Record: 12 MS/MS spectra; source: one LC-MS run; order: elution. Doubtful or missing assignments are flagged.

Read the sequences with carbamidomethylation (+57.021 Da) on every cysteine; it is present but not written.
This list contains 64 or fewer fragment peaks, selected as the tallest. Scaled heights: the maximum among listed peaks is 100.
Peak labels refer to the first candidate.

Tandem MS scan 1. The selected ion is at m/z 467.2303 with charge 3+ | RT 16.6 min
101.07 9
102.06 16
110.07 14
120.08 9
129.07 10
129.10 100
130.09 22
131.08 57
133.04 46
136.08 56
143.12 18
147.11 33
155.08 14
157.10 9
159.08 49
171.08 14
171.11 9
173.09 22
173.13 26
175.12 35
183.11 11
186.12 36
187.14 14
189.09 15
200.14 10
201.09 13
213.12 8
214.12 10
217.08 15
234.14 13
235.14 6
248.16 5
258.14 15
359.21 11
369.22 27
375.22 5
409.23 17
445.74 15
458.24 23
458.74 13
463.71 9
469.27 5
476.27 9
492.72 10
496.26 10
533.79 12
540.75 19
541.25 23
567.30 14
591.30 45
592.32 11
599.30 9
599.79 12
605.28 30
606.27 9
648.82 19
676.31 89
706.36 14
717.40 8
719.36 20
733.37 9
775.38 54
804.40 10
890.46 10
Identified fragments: nothing assigned
Putative peptide: unassigned
Measured neutral mass: 1398.669 Da
Part of the spectrum fits: SAVADDVEK, 2+, precursor 467.23. Ions: 147.11 y1, 159.08 b2, 258.14 b3, 375.22 y3, 605.28 y5, 676.31 y6, 775.38 y7

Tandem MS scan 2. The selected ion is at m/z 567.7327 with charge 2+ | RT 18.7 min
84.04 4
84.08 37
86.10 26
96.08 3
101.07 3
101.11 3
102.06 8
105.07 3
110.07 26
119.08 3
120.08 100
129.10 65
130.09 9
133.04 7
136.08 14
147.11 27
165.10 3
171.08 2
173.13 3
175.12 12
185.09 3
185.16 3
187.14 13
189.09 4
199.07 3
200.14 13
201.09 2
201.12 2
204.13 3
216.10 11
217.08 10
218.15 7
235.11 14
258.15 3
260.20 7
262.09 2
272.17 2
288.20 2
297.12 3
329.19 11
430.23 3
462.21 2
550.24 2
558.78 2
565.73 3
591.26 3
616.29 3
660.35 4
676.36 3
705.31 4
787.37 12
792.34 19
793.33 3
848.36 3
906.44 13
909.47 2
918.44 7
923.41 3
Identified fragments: nothing assigned
Putative peptide: no confident match
Measured neutral mass: 1133.451 Da

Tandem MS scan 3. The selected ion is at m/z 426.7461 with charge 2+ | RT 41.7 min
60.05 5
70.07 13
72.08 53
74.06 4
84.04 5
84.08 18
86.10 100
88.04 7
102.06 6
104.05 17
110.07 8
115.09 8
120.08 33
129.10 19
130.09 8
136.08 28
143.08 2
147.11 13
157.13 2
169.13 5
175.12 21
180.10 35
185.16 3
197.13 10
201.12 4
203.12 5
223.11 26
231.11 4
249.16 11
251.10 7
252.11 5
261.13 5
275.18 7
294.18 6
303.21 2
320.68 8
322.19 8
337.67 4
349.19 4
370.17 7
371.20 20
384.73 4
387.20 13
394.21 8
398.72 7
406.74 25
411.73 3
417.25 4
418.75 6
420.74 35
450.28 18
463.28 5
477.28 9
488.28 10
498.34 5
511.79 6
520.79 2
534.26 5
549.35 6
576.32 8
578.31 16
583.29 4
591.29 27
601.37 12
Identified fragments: nothing assigned
Putative peptide: no reliable match
Measured neutral mass: 851.478 Da

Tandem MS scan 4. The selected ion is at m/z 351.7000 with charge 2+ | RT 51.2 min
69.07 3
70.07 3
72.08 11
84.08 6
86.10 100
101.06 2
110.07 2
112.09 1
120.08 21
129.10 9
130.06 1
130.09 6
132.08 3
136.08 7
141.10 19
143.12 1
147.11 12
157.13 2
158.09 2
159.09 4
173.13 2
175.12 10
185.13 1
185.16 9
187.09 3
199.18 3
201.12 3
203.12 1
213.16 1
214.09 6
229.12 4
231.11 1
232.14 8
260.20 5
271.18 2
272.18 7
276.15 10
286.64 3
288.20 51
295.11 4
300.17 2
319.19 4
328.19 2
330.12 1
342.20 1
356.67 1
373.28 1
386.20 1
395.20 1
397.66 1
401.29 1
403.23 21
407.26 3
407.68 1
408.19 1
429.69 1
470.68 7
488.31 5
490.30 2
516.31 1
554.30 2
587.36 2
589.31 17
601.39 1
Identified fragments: 175.12 y1, 232.14 y2, 589.31 y6, 185.13 b2, 158.09 y1-NH3, 286.64 y6-NH3++, 157.13 a2, 86.10 imm L/I, 112.09 imm R-NH3
Putative peptide: LASAQGR (35%)
Measured neutral mass: 701.385 Da

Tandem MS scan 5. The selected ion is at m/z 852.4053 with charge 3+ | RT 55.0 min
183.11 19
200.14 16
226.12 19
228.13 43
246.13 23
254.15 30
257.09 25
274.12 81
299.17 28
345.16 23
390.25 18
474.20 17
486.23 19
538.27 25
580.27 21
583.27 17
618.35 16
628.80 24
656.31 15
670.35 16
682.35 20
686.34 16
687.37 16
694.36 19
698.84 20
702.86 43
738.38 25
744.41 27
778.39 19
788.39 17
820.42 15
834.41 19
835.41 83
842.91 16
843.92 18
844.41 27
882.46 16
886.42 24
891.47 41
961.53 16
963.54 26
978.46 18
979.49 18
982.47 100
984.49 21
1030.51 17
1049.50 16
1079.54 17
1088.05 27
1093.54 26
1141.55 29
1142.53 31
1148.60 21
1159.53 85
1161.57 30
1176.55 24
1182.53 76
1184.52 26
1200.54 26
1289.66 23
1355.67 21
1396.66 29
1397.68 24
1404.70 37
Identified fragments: nothing assigned
Putative peptide: unidentified
Measured neutral mass: 2554.194 Da

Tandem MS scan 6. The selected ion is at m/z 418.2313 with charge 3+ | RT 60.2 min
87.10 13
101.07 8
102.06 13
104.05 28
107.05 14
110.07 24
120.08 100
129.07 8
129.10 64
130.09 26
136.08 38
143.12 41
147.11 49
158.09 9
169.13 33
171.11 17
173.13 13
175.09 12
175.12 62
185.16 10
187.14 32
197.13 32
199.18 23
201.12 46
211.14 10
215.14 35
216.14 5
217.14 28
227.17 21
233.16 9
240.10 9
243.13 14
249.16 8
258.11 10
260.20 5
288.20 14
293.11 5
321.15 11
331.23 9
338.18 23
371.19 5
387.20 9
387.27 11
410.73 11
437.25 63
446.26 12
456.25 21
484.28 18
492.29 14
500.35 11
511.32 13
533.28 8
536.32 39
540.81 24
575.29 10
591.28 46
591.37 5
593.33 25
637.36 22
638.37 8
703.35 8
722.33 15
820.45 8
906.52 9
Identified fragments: 175.12 y1, 338.18 y2, 437.25 y3, 536.32 y4, 637.36 y5, 227.17 b2, 484.28 b4, 158.09 y1-NH3, 321.15 y2-NH3, 199.18 a2, 371.19 internal LEQ, 101.07 imm Q, 102.06 imm E, 104.05 imm M, 136.08 imm Y
Putative peptide: ILEQMTVVYR picked at isotope +1 (90%)
Calculated mass: 1250.6693 Da | Measured neutral mass: 1251.672 Da (M+1 peak)

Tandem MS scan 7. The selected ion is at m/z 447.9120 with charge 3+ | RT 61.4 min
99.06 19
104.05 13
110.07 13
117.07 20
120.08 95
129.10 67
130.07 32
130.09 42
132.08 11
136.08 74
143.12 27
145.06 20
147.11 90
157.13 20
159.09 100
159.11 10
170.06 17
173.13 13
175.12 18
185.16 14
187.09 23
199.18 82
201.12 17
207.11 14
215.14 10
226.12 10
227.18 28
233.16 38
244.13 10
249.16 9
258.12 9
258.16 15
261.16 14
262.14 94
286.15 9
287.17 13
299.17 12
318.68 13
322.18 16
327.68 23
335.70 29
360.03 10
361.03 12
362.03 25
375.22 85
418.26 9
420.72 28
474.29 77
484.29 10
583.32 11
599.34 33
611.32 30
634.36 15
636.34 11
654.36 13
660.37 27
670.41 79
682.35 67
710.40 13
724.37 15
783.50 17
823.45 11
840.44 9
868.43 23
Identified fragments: 147.11 y1, 682.35 y6, 660.37 b6, 823.45 b7, 129.10 y1-H2O, 130.09 y1-NH3, 322.18 b6-NH3++, 226.12 internal APG, 120.08 imm F, 136.08 imm Y
Putative peptide: GYPTIKYFAPGK (25%)
Measured neutral mass: 1340.714 Da

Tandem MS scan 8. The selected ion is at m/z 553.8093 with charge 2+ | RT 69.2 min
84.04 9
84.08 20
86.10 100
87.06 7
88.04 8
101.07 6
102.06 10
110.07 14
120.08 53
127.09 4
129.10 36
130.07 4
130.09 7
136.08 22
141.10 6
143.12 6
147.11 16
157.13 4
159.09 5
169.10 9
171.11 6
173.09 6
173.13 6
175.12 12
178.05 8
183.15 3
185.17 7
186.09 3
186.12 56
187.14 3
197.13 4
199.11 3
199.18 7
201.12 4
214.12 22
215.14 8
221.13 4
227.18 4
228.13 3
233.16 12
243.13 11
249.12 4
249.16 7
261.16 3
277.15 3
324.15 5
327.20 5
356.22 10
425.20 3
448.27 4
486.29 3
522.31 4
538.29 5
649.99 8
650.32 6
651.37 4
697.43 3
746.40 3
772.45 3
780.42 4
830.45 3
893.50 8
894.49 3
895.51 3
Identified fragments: nothing assigned
Putative peptide: not identified
Measured neutral mass: 1105.604 Da

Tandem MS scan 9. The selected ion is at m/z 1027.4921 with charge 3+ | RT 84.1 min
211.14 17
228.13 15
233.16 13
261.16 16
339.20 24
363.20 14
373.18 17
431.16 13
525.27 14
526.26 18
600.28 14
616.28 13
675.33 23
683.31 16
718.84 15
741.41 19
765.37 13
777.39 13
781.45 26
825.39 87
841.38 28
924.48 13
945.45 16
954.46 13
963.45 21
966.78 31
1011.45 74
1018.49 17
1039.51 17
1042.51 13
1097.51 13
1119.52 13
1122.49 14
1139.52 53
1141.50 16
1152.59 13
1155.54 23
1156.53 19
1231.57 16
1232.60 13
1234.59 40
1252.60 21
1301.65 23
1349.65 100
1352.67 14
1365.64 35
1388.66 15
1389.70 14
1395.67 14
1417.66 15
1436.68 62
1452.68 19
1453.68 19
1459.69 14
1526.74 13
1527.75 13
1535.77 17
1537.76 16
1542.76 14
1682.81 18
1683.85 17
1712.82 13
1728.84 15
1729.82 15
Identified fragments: nothing assigned
Putative peptide: unknown
Measured neutral mass: 3079.454 Da
Part of the spectrum fits: GKPEGMPFQM(+15.99)FIFVSPIQGEPM(+15.99)AYTSR, 3+, precursor 1026.49. Ions: 363.20 y3, 526.26 y4, 600.28 b6, 841.38 y7, 1365.64 y12, 1452.68 y13, 1712.82 b15

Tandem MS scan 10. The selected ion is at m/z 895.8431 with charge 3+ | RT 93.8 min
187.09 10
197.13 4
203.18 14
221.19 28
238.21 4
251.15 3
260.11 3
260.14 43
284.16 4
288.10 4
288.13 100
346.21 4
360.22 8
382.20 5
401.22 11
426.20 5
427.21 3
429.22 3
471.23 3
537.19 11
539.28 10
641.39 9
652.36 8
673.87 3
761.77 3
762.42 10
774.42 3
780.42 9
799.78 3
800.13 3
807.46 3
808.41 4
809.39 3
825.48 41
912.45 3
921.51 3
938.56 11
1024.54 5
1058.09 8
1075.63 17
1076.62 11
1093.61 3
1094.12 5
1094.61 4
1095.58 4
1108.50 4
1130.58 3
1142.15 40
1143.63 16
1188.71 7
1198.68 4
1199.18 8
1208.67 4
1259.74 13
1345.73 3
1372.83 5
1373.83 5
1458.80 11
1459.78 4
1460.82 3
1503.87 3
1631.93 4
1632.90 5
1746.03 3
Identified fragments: nothing assigned
Putative peptide: not identified
Measured neutral mass: 2684.507 Da
Part of the spectrum fits: TWLPAGEALLQMIAIHLPSPVVAQK, 3+, precursor 895.17. Ions: 288.13 b2, 346.21 y3, 401.22 b3, 825.48 y8, 1075.63 y10, 1188.71 y11, 1259.74 y12, 1372.83 y13, 1503.87 y14, 1631.93 y15

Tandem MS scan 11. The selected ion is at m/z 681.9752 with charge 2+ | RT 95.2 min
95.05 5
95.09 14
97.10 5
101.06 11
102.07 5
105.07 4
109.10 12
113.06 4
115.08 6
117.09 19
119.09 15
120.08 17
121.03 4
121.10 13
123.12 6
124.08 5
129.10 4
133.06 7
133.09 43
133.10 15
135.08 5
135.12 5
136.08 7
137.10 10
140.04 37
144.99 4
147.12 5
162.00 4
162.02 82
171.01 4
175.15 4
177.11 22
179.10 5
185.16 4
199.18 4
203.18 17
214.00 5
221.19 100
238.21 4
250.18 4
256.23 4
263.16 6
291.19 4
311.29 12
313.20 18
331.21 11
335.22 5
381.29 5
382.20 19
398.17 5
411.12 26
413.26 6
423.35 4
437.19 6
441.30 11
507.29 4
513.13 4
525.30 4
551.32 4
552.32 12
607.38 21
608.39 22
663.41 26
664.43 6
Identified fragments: nothing assigned
Putative peptide: none found
Measured neutral mass: 1361.936 Da

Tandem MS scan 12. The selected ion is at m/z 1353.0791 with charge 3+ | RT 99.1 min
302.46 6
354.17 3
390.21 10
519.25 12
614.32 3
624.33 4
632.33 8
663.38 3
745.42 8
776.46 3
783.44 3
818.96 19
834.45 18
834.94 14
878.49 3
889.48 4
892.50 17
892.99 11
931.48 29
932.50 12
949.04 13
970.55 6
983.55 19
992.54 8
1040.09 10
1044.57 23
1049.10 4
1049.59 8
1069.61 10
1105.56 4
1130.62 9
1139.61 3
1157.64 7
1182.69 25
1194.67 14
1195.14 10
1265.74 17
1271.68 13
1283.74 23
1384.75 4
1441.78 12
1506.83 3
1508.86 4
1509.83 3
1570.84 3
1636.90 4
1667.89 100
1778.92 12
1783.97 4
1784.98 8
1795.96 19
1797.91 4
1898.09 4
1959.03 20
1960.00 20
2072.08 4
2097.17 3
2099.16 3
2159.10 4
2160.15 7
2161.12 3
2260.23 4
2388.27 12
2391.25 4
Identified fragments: nothing assigned
Putative peptide: unknown
Measured neutral mass: 4056.215 Da
Part of the spectrum fits: ILDAIHLGHVITPQGAFLSLYQPEGLNILGELIEGTGR, 3+, precursor 1352.41. Ions: 390.21 y4, 519.25 y5, 632.33 y6, 745.42 y7, 931.48 y9, 1044.57 y10, 1069.61 b10, 1182.69 b11, 1283.74 b12, 1508.86 b14, 1570.84 y15, 1667.89 y16, 1795.96 y17, 1959.03 y18, 2097.17 b20, 2260.23 b21

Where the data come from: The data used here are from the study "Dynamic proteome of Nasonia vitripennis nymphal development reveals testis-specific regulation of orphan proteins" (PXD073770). Sample: Nasonia vitripennis. Protease used: trypsin. Source instrument: Q Exactive HF.